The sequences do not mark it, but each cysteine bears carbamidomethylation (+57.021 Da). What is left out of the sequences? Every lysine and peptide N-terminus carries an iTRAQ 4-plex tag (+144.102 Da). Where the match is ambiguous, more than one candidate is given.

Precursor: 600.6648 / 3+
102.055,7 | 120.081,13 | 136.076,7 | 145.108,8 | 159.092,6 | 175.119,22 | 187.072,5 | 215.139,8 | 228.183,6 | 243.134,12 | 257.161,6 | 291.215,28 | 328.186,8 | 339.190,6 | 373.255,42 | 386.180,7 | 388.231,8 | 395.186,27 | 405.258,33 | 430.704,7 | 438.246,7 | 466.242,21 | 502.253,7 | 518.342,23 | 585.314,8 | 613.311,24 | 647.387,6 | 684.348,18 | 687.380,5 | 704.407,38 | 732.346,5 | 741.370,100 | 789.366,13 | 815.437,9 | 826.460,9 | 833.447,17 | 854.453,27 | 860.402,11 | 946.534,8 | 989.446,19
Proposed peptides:
  SSFFAGILEGELNK [confident, 99%]
Elemental formula: C77[13C]6H130N18[15N]2O24
Calculated mass: 1798.9709 Da
Error: +0.9 ppm
Bonds covered: 11 of 13
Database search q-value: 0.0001
From protein: Fibronectin type III domain-containing protein 8 (Fndc8, Q9D2H8)
Neutral mass: 1798.973 Da
Peptide ends: one end was not made by the enzyme
Order taken from the database: S1-F3
Explained peaks: [(291.215, "y1"), (405.258, "y2"), (518.342, "y3"), (647.387, "y4"), (704.407, "y5"), (833.447, "y6"), (946.534, "y7"), (466.242, "b3"), (613.311, "b4"), (684.348, "b5"), (741.370, "b6"), (854.453, "b7"), (388.231, "y2-NH3"), (687.380, "y5-NH3"), (815.437, "y6-H2O"), (438.246, "a3"), (585.314, "a4"), (826.460, "a7"), (187.072, "internal EG"), (215.139, "internal LE-CO"), (243.134, "internal LE"), (102.055, "Imm-E"), (120.081, "Imm-F"), (145.108, "cleaved tag")]

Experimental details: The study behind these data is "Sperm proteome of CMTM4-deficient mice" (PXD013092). The sample originates from Mus musculus. Conditions of this sample: material: sperm; itraq mix: Cmtm4 knockout and wild type. The peptides come from proteins digested with trypsin. MS instrument: Q Exactive.